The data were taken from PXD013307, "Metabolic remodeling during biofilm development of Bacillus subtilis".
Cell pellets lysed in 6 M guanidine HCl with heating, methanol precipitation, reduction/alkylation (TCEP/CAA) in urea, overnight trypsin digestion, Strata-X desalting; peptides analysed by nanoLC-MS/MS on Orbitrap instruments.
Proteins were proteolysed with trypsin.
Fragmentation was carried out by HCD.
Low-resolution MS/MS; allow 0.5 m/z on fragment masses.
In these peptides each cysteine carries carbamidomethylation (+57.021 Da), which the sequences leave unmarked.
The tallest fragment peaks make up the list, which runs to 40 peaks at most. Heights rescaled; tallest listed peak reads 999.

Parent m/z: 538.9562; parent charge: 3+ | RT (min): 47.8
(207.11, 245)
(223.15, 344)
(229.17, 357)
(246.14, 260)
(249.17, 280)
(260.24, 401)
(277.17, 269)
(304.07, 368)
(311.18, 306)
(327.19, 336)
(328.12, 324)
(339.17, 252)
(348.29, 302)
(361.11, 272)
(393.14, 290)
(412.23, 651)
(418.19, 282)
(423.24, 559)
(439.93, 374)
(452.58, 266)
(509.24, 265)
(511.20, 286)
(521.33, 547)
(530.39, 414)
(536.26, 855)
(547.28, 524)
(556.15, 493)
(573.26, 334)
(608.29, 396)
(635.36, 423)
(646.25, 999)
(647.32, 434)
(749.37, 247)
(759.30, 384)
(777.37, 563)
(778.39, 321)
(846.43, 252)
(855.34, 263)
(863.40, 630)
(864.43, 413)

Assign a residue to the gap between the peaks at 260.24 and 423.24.
The gap equals 163.00 and corresponds to tyrosine (Y), which has a residue mass of 163.06.

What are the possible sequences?
YSSFAPVNNVIYIK
Match probability: 0.99
Alternative assignments: none close

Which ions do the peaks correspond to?
- y4, 536.26
- y7, 863.40
- y3, 423.24
- b5, 556.15
- y5, 635.36
- y9^2, 530.39
- y7 iso1, 864.43
- y2, 260.24
- a2, 223.15
- y7-17, 846.43
- y6, 749.37

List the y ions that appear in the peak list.
y2, y3, y4, y5, y6, y7 and y9.

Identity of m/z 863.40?
The ion y7 gives the peak at m/z 863.40; it corresponds to the last 7 residues (NNVIYIK), charge 1+.

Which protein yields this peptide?
Putative phosphoesterase YjcG (yjcG, O31629), residues 72 to 85.